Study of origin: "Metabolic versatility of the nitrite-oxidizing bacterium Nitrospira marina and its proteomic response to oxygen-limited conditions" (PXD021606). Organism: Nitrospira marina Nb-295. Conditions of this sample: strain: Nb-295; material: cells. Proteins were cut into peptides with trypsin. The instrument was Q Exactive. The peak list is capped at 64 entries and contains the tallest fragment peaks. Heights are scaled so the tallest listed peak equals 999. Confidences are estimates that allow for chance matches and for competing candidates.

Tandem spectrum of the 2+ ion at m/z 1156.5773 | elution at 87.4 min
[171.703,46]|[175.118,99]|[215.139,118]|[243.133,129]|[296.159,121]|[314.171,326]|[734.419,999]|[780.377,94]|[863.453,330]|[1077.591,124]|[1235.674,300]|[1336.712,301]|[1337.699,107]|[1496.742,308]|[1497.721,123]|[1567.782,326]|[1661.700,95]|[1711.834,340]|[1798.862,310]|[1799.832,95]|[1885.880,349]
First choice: EIALSSGSAC(+57.02)TSATLEPSYVLR
Probability: 99%
PTMs: carbamidomethylation on C10
Molecular formula: C98H162N26O36S
Intensity explained: 89%
Bonds covered: 13 of 21
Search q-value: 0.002
Protein: Cysteine desulfurase IscS (iscS, A0ABM8QWA2)
Observed mass: 2311.140 Da
Peak identities:
[171.703,46] none|[175.118,99] y1|[215.139,118] a2|[243.133,129] b2|[296.159,121] b3-H2O|[314.171,326] b3|[734.419,999] y6|[780.377,94] none|[863.453,330] y7|[1077.591,124] y9|[1235.674,300] y11|[1336.712,301] y12|[1337.699,107] none|[1496.742,308] y13|[1497.721,123] none|[1567.782,326] y14|[1661.700,95] none|[1711.834,340] y16|[1798.862,310] y17|[1799.832,95] none|[1885.880,349] y18